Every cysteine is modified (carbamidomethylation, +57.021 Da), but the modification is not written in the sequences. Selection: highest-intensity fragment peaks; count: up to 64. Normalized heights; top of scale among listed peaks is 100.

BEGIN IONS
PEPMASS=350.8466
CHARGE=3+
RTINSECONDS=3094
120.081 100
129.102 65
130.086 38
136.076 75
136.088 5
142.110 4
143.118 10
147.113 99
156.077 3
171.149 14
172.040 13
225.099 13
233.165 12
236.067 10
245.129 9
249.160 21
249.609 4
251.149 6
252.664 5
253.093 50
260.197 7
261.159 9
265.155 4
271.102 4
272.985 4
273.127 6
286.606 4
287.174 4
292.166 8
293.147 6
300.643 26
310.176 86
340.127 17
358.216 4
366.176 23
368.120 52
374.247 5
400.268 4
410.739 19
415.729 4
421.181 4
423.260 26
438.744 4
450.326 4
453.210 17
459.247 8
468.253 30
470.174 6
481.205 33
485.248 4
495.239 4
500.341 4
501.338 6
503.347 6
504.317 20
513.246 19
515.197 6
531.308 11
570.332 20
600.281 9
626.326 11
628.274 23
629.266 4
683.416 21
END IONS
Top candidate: DDHLFLYK (0.99)
Mods: none
Intensity explained: 77%
Bonds covered: 7 of 7
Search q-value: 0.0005
Protein: Hemopexin (D5A7I0)
Position in protein: 303-310
Precursor neutral mass: 1049.518 Da
Residues whose order the peaks leave open: none
Matched peaks: 120.081 -> F immonium; 147.113 -> y1; 310.176 -> y2; 136.076 -> Y immonium; 129.102 -> y1-H2O; 368.120 -> b3; 253.093 -> int DH; 130.086 -> y1-NH3; 481.205 -> b4; 468.253 -> y7^2; 423.260 -> y3; 628.274 -> b5; 366.176 -> int DHL; 683.416 -> y5; 570.332 -> y4; 513.246 -> int DHLF; 410.739 -> y6^2; 340.127 -> a3; 453.210 -> a4; 225.099 -> int DH-CO; 233.165 -> int LF-CO; 261.159 -> int LF; 600.281 -> a5; 292.166 -> y2-H2O; 459.247 -> y7-H2O^2; 251.149 -> int HL; 293.147 -> y2-NH3; 374.247 -> int LFL

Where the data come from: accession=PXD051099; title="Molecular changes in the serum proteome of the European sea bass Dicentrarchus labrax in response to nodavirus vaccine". The sample was sourced from Dicentrarchus labrax. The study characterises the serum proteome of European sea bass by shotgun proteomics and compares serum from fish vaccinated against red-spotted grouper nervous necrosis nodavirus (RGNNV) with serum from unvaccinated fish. Sample conditions: material: blood serum. Proteolytic enzyme: trypsin. Spectra were acquired on Orbitrap Exploris 480.